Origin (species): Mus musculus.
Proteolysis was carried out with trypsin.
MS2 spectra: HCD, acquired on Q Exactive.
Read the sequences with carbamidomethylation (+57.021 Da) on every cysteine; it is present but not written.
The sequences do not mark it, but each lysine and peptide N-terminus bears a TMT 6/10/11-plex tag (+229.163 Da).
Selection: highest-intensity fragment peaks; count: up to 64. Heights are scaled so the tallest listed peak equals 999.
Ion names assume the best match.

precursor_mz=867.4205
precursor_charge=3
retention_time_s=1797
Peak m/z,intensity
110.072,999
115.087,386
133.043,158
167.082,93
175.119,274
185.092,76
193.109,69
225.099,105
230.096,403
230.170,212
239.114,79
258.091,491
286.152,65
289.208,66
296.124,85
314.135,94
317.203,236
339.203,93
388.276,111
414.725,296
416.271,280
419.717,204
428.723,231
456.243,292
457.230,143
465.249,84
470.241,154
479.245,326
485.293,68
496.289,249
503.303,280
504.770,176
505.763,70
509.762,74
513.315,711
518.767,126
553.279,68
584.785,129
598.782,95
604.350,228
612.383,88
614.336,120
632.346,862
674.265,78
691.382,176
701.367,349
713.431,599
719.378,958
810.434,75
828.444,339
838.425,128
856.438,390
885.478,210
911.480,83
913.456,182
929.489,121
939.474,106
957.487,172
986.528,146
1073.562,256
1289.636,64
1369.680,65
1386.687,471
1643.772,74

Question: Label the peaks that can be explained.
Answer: {"175.119": "y1 +R", "513.315": "y4 +PLQ", "612.383": "y5 +V", "713.431": "y6 +T", "885.478": "y8 +GD", "986.528": "y9 +T", "1073.562": "y10 +S", "1289.636": "y12 +SE", "1386.687": "y13 +P", "1643.772": "y15 +PC", "317.203": "b1 +S", "416.271": "b2 +V", "503.303": "b3 +S", "632.346": "b4 +E", "719.378": "b5 +S", "856.438": "b6 +H", "428.723": "b6++", "957.487": "b7 +T", "479.245": "b7++", "286.152": "y2-NH3", "496.289": "y4-NH3", "485.293": "b3-H2O", "614.336": "b4-H2O", "701.367": "b5-H2O", "838.425": "b6-H2O", "419.717": "b6-H2O++", "939.474": "b7-H2O", "470.241": "b7-H2O++", "518.767": "b8-H2O++", "598.782": "b9-H2O++", "289.208": "a1", "388.276": "a2", "604.350": "a4", "691.382": "a5", "828.444": "a6", "929.489": "a7", "167.082": "int. PS-H2O", "185.092": "int. PS", "225.099": "int. SH", "230.096": "int. PC-CO", "239.114": "int. HT", "258.091": "int. PC", "296.124": "int. PSE-H2O", "314.135": "int. PSE", "339.203": "int. PLQ", "110.072": "H immonium", "133.043": "C(cam) immonium", "230.170": "intact tag"}

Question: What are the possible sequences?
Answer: SVSESHTPCPSESTGDTVPLQR
Confidence in the match: 99%
Not ruled out: none found

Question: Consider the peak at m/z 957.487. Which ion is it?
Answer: m/z 957.487 is identified as b7, representing the first 7 residues (SVSESHT), charge 1+.

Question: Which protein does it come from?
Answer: TBC1 domain family member 22A (Tbc1d22a, Q8R5A6), residues 142 to 163.

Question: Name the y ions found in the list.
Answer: y1, y4, y5, y6, y8, y9, y10, y12, y13 and y15.